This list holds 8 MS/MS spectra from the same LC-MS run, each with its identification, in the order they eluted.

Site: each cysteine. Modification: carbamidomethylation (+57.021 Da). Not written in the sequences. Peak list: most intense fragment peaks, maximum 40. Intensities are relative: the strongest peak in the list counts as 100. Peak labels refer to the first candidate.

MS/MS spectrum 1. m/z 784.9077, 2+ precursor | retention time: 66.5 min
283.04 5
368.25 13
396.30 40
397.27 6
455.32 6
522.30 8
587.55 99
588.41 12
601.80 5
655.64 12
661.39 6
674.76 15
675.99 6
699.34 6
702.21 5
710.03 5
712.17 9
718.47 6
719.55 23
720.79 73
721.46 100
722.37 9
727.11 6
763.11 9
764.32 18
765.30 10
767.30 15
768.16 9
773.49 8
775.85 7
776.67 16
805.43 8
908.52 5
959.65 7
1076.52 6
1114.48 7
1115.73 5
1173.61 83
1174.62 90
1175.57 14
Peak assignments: [(368.25, "y3 +HVL"), (455.32, "y4 +S"), (764.32, "y7 +PPD"), (908.52, "y9 +GS"), (1076.52, "y11 +PA"), (1173.61, "y12 +P"), (587.55, "y12++"), (720.79, "y15++ +PGL"), (283.04, "b4"), (396.30, "b5 +L"), (661.39, "b8 +PPA"), (718.47, "b9 +G"), (805.43, "b10 +S"), (1114.48, "b13 +PPD"), (719.55, "b16++ +SHV"), (712.17, "y15-H2O++"), (775.85, "precursor-H2O++"), (397.27, "b5 M+1"), (765.30, "y7 M+1")]
Sequence: GAPGLPPAGSPPDSHVL (high)
Elemental formula: C70H109N19O22
Mass error: +0.9 ppm
Source protein: Alpha-2-HS-glycoprotein (AHSG, P02765)
Protein positions: 284-300
Protein's organism: Homo sapiens

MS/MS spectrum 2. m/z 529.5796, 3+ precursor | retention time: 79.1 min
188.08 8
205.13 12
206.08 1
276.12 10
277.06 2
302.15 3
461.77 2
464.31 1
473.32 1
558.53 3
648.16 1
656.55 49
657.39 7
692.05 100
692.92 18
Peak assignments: [(205.13, "y1 +W"), (276.12, "y2 +A"), (558.53, "b9++"), (656.55, "b11++ +PV"), (692.05, "b12++ +A"), (461.77, "b12+++")]
Sequence: HLSDDFREDPVAW (fairly high)
Elemental formula: C71H99N19O23
Mass error: +0.5 ppm
Source protein: Sushi domain-containing protein 2 (SUSD2, Q9UGT4)
Protein positions: 276-288
Protein's organism: Homo sapiens

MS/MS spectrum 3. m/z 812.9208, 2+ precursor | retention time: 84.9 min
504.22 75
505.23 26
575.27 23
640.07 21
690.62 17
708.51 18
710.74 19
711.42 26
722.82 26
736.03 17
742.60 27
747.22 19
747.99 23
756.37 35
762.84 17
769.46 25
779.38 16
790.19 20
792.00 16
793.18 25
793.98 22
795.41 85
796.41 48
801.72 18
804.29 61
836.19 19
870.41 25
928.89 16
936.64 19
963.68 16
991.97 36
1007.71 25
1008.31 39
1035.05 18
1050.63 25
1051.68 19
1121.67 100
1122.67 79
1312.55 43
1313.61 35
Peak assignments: [(504.22, "y4"), (575.27, "y5 +A"), (1312.55, "y12"), (708.51, "b7"), (936.64, "b9 +DL"), (1050.63, "b10 +N"), (1121.67, "b11 +A"), (804.29, "precursor-H2O++"), (505.23, "y4 M+1"), (1051.68, "b10 M+1"), (1122.67, "b11 M+1"), (1313.61, "y12 M+1")]
Sequence: KAIPVAQDLNAPSDW (fairly high)
Elemental formula: C73H113N19O23
Mass error: +0.8 ppm
Source protein: Osteopontin (SPP1, P10451)
Protein positions: 203-217
Protein's organism: Homo sapiens

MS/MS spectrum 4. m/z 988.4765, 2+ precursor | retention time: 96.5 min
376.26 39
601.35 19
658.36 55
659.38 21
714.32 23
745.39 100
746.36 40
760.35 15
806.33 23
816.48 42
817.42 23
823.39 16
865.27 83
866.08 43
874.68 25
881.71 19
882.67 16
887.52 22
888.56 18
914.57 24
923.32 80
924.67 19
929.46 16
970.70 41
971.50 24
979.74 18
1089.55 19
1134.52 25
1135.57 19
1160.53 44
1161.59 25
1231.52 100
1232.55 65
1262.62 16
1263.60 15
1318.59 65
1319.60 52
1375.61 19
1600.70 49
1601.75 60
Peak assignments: [(376.26, "y3 +PFL"), (601.35, "y5 +PQ"), (658.36, "y6 +G"), (745.39, "y7 +S"), (816.48, "y8 +A"), (887.52, "y9 +A"), (1134.52, "y11 +SC"), (1262.62, "y12 +K"), (874.68, "y16++"), (714.32, "b6"), (929.46, "b8 +KS"), (1089.55, "b9 +C"), (1160.53, "b10 +A"), (1231.52, "b11 +A"), (1318.59, "b12 +S"), (1375.61, "b13 +G"), (1600.70, "b15 +PQ"), (979.74, "precursor-H2O++"), (659.38, "y6 M+1"), (746.36, "y7 M+1"), (817.42, "y8 M+1"), (1135.57, "y11 M+1"), (1161.59, "b10 M+1"), (1232.55, "b11 M+1"), (1263.60, "y12 M+1"), (1319.60, "b12 M+1")]
Sequence: DLQLDEKSCAASGPQPFL (high)
Elemental formula: C85H134N22O30S
Mass error: +1.4 ppm
Source protein: Pro-epidermal growth factor (EGF, P01133)
Protein positions: 468-485
Protein's organism: Homo sapiens

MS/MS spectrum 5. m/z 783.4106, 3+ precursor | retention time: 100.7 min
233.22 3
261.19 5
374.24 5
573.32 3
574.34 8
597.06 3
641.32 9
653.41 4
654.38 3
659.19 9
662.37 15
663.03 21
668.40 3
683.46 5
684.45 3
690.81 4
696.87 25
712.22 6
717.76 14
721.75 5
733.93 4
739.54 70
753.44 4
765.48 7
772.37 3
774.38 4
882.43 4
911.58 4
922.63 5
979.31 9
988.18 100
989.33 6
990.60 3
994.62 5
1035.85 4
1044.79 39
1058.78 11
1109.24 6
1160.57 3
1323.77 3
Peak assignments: [(990.60, "y9"), (988.18, "y18++"), (659.19, "y18+++"), (1044.79, "y19++ +L"), (696.87, "y19+++"), (261.19, "b2 +FI"), (374.24, "b3 +L"), (994.62, "b18++"), (1058.78, "b19++ +K"), (1109.24, "b20++ +T"), (979.31, "y18-H2O++ or y18-NH3++")]
Sequence: FILPSEGKMQQVENGLSEKTL (fairly high)
Elemental formula: C103H170N26O34S
Mass error: +0.3 ppm
Source protein: Plasma serine protease inhibitor (SERPINA5, P05154)
Protein positions: 267-287
Protein's organism: Homo sapiens

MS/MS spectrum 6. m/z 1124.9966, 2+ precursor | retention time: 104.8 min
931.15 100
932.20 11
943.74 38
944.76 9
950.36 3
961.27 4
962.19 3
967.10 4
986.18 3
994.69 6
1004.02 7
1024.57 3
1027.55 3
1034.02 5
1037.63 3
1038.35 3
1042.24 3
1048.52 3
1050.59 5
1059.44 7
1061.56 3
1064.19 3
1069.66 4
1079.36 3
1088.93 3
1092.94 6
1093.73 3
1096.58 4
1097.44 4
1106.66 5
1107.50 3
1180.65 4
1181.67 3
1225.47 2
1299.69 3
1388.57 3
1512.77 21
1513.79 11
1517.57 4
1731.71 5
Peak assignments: [(1024.57, "y8"), (1299.69, "y10 +M(+15.99)Q"), (950.36, "b8"), (1097.44, "b9 +M(+15.99)"), (1225.47, "b10 +Q"), (1388.57, "b11 +Y"), (1517.57, "b12 +E"), (1731.71, "b14 +TL"), (1079.36, "b9-H2O")]
Sequence: TM(+15.99)EKSDLEM(+15.99)QYETLQEEL (fairly high)
Elemental formula: C93H149N21O39S2
Mass error: +1.0 ppm
Source protein: Keratin, type I cytoskeletal 9 (KRT9, P35527)
Protein positions: 268-285
Protein's organism: Homo sapiens

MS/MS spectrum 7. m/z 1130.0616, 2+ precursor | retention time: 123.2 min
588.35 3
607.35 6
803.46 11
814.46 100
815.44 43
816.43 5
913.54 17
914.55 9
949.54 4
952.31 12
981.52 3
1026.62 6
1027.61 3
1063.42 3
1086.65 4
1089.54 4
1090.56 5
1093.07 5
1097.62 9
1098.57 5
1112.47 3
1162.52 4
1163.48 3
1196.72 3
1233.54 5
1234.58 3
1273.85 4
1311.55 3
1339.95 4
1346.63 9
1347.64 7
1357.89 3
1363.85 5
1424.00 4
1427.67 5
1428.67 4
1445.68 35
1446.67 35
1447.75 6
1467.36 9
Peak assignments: [(588.35, "y5"), (814.46, "y7 +PE"), (913.54, "y8 +V"), (1026.62, "y9 +L"), (1097.62, "y10 +A"), (1196.72, "y11 +V"), (952.31, "y17++"), (1063.42, "b10"), (1162.52, "b11 +V"), (1233.54, "b12 +A"), (1346.63, "b13 +L"), (1445.68, "b14 +V"), (1427.67, "b14-H2O"), (815.44, "y7 M+1"), (914.55, "y8 M+1"), (1027.61, "y9 M+1"), (1098.57, "y10 M+1"), (1163.48, "b11 M+1"), (1234.58, "b12 M+1"), (1347.64, "b13 M+1"), (1446.67, "b14 M+1")]
Sequence: AGLDPDTDYDVALVPESNVRL (fairly high)
Elemental formula: C98H155N25O36
Mass error: +0.9 ppm
Source protein: von Willebrand factor A domain-containing protein 1 (VWA1, Q6PCB0)
Protein positions: 271-291
Protein's organism: Homo sapiens

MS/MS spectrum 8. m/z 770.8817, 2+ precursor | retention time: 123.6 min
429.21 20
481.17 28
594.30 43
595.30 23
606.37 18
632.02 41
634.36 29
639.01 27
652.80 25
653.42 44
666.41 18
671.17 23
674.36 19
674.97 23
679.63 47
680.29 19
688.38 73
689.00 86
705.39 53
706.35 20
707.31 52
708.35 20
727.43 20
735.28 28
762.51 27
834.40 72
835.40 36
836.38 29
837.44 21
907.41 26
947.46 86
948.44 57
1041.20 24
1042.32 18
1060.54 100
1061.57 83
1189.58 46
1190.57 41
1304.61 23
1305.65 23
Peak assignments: [(481.17, "y4"), (594.30, "y5 +L"), (707.31, "y6 +L"), (836.38, "y7 +E"), (907.41, "y8 +A"), (634.36, "b5"), (705.39, "b6 +A"), (834.40, "b7 +E"), (947.46, "b8 +L"), (1060.54, "b9 +L"), (1189.58, "b10 +E"), (1304.61, "b11 +D"), (652.80, "b11++"), (606.37, "a5"), (688.38, "b12++ or b6-NH3"), (706.35, "b6 M+1"), (708.35, "y6 M+1"), (835.40, "b7 M+1"), (948.44, "b8 M+1"), (1061.57, "b9 M+1"), (1190.57, "b10 M+1"), (1305.65, "b11 M+1")]
Sequence: VKENYAELLEDAF (high)
Elemental formula: C70H105N15O24
Mass error: +2.0 ppm
Source protein: Collagen alpha-1(VI) chain (COL6A1, P12109)
Protein positions: 789-801
Protein's organism: Homo sapiens

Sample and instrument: The sample material stems from Homo sapiens. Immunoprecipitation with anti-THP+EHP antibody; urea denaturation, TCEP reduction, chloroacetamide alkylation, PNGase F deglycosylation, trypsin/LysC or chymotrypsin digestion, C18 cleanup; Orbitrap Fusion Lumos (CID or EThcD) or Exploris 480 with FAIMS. Experimental condition: method: Orbitrap Fusion Lumos, chymotrypsin digest, CID. The proteins had been digested by chymotrypsin. Dissociation method: CID. Expect fragment mass errors of up to 0.5 m/z.